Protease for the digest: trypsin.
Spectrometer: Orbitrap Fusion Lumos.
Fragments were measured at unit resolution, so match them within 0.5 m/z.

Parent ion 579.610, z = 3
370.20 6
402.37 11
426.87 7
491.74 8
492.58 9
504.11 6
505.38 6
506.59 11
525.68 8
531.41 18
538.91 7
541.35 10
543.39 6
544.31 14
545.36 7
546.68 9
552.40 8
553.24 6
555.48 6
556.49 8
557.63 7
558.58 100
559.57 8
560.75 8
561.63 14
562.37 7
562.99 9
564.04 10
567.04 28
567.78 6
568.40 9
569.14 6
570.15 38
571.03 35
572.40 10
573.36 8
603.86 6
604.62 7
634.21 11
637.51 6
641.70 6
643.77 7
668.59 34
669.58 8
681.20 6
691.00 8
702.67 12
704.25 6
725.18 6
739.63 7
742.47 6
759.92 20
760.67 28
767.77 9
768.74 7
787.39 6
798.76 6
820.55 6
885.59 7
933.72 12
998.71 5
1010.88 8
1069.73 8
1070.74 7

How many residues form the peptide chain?
A total of 15 residues.

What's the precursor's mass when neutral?
Evaluating 3 × (m/z − 1.00728) gives 1735.808 Da.

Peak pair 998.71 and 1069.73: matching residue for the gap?
gap=71.02; residue=alanine (A); residue mass=71.04

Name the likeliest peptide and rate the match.
AM(+15.99)DHVWELAHEIGGR [confident, 99%]

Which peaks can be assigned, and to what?
y4 = 402.37, y8²⁺ = 426.87, y9²⁺ = 491.74, y5 = 531.41, b5-H2O = 552.40, b5 = 570.15, b10²⁺ = 603.86, y11²⁺ = 634.21, y6 or b11²⁺ = 668.59, y12²⁺ = 702.67, b12²⁺ = 725.18, y7 = 739.63, y13²⁺ = 759.92, b7 = 885.59, b8 = 998.71, b9 = 1069.73, b9+i = 1070.74

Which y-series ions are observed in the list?
y4, y5, y7, y8, y9, y11, y12 and y13.

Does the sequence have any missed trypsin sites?
No site was missed.